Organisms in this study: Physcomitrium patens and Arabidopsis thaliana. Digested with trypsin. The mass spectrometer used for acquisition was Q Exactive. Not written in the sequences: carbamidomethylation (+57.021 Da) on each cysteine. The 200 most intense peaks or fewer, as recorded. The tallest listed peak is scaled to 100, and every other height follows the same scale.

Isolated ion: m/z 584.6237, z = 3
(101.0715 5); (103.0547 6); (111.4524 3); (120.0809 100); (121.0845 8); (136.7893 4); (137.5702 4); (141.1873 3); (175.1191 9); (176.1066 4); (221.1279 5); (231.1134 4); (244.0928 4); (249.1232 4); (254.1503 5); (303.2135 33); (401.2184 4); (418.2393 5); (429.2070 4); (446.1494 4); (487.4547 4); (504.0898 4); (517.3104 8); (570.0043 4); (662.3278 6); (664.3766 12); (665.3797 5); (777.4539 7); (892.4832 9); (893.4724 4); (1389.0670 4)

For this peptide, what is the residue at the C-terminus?
R (arginine).

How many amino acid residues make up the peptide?
Length: 15 residues.

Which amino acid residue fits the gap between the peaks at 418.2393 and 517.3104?
Difference 99.0711, in line with valine (V) (residue mass 99.0684).

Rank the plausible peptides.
{"[Gln->pyro-Glu]-QGLFTSDQDLFVDKR": "99%"}

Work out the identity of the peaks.
Imm-F (120.0809), y_2 (303.2135), y_5 (664.3766), y_7 (892.4832), y_1 (175.1191), Imm-F 13C (121.0845), y_4 (517.3104), y_6 (777.4539), y_11²⁺ (662.3278), y_3 (418.2393), Imm-Q (101.0715), y_5 13C (665.3797), a_3 (254.1503), internal FT-CO (221.1279), y_3-NH3 (401.2184), b_4 (429.2070), internal FT (249.1232), internal SDQD (446.1494), internal FT-H2O (231.1134), internal DQ (244.0928)